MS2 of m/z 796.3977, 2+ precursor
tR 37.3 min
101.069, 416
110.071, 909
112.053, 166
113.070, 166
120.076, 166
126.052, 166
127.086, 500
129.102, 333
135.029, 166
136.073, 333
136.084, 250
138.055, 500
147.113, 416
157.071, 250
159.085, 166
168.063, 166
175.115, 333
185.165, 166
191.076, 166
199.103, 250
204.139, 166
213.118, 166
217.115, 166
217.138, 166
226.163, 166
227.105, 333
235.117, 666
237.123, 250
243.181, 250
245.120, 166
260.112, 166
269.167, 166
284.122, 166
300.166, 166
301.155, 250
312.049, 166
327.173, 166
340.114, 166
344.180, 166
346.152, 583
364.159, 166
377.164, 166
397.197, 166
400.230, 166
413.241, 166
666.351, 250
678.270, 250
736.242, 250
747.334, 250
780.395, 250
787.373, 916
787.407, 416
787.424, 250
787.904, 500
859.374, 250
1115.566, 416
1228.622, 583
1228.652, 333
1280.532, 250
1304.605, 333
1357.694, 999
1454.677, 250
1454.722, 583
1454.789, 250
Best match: HPELSTFNQYLSR (firm, 99%)
Modifications: none
Elemental formula: C71H106N20O22
Precursor mass error: +1.1 ppm
Explained intensity: 32%
Protein: FAS1 domain-containing protein (LOC115700491, A0AB40EB65)
Residues: 33-45
Measured neutral mass: 1590.781 Da
Peak labels:
101.069, 416 = Imm-Q
110.071, 909 = Imm-H
112.053, 166 = unassigned
113.070, 166 = unassigned
120.076, 166 = unassigned
126.052, 166 = unassigned
127.086, 500 = unassigned
129.102, 333 = unassigned
135.029, 166 = unassigned
136.073, 333 = Imm-Y
136.084, 250 = unassigned
138.055, 500 = unassigned
147.113, 416 = unassigned
157.071, 250 = unassigned
159.085, 166 = unassigned
168.063, 166 = unassigned
175.115, 333 = y1
185.165, 166 = unassigned
191.076, 166 = unassigned
199.103, 250 = unassigned
204.139, 166 = unassigned
213.118, 166 = unassigned
217.115, 166 = unassigned
217.138, 166 = unassigned
226.163, 166 = unassigned
227.105, 333 = unassigned
235.117, 666 = b2
237.123, 250 = unassigned
243.181, 250 = unassigned
245.120, 166 = y2-NH3
260.112, 166 = unassigned
269.167, 166 = unassigned
284.122, 166 = unassigned
300.166, 166 = unassigned
301.155, 250 = unassigned
312.049, 166 = unassigned
327.173, 166 = unassigned
340.114, 166 = unassigned
344.180, 166 = unassigned
346.152, 583 = b3-H2O
364.159, 166 = b3
377.164, 166 = unassigned
397.197, 166 = unassigned
400.230, 166 = unassigned
413.241, 166 = unassigned
666.351, 250 = y5
678.270, 250 = unassigned
736.242, 250 = unassigned
747.334, 250 = unassigned
780.395, 250 = y6
787.373, 916 = parent-H2O++
787.407, 416 = unassigned
787.424, 250 = unassigned
787.904, 500 = unassigned
859.374, 250 = unassigned
1115.566, 416 = unassigned
1228.622, 583 = y10
1228.652, 333 = unassigned
1280.532, 250 = unassigned
1304.605, 333 = unassigned
1357.694, 999 = unassigned
1454.677, 250 = unassigned
1454.722, 583 = y12
1454.789, 250 = unassigned

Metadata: Species of origin: Cannabis sativa. The study asks how cadmium and zinc stress affect bast fibre formation in young hemp hypocotyls, and whether silicon protects against them. Plants were grown as control, silicon alone, cadmium, cadmium plus silicon, zinc, and zinc plus silicon, with 4 biological replicates each. Hypocotyl cell wall proteins were extracted in fractions and analysed by proteomics alongside microscopy. The sample was digested using trypsin. For these measurements the instrument was TripleTOF 6600 and fragmentation was done by CID.